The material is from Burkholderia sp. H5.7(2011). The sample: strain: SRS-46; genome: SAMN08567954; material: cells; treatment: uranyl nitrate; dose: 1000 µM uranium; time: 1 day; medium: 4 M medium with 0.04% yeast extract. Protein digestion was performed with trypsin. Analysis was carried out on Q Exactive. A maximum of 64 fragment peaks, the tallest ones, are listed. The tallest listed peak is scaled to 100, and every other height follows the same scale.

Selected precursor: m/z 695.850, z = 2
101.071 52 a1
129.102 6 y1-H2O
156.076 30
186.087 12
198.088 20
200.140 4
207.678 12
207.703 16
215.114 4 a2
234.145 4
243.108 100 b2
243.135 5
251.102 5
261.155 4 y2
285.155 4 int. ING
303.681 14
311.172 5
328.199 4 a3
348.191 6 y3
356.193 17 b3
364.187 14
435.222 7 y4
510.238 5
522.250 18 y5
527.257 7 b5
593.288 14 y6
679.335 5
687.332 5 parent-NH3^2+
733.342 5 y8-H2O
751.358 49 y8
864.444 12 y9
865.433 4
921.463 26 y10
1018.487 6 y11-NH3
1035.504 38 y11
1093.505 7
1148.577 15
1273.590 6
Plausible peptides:
* [+57.0215]-ANINGLGTASSSNK, probability 70%
Measured neutral mass: 1389.685 Da